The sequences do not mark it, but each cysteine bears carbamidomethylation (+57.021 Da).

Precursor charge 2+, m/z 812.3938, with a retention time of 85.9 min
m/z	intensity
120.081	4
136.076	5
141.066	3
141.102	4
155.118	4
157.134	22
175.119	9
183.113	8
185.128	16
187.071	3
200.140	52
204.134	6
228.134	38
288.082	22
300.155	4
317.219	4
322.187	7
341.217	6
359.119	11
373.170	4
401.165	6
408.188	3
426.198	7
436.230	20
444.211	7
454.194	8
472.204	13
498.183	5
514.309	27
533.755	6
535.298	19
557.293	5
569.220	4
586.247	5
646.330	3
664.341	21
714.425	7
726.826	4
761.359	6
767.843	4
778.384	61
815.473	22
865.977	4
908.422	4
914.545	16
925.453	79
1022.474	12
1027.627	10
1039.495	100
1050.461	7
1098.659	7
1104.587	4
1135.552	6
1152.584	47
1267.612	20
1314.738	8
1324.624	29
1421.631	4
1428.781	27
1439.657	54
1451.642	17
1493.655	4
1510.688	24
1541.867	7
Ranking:
#1 IAN(deam)GDLNFNEVNFR [0.99]
Calculated monoisotopic mass: 1622.7689 Da | Precursor mass error: +2.6 ppm | Share of listed intensity explained: 75% | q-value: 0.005 | Source protein: Major royal jelly protein 9 (Mrjp9, A0A7M6W880) | Location: 383-396 | Observed mass: 1622.773 Da
Interpreted peaks:
120.081	4	immonium F
136.076	5	unassigned
141.066	3	unassigned
141.102	4	unassigned
155.118	4	unassigned
157.134	22	a2
175.119	9	y1
183.113	8	unassigned
185.128	16	b2
187.071	3	internal AN(deam)
200.140	52	internal LN-CO
204.134	6	unassigned
228.134	38	internal LN
288.082	22	internal N(deam)GD
300.155	4	b3
317.219	4	unassigned
322.187	7	y2
341.217	6	unassigned
359.119	11	internal AN(deam)GD
373.170	4	unassigned
401.165	6	internal N(deam)GDL
408.188	3	unassigned
426.198	7	unassigned
436.230	20	y3
444.211	7	a5
454.194	8	b5-H2O
472.204	13	b5
498.183	5	unassigned
514.309	27	unassigned
533.755	6	unassigned
535.298	19	y4
557.293	5	unassigned
569.220	4	unassigned
586.247	5	unassigned
646.330	3	y5-H2O
664.341	21	y5
714.425	7	unassigned
726.826	4	unassigned
761.359	6	y6-NH3
767.843	4	unassigned
778.384	61	y6
815.473	22	unassigned
865.977	4	unassigned
908.422	4	y7-NH3
914.545	16	unassigned
925.453	79	y7
1022.474	12	y8-NH3
1027.627	10	unassigned
1039.495	100	y8
1050.461	7	unassigned
1098.659	7	unassigned
1104.587	4	unassigned
1135.552	6	y9-NH3
1152.584	47	y9
1267.612	20	y10
1314.738	8	unassigned
1324.624	29	y11
1421.631	4	y12-H2O
1428.781	27	unassigned
1439.657	54	y12
1451.642	17	unassigned
1493.655	4	y13-NH3
1510.688	24	y13
1541.867	7	unassigned

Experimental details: The sample was sourced from Apis mellifera. Conditions of this sample: material: crude venom. Digestion enzyme: trypsin. MS/MS acquired on Q Exactive HF-X.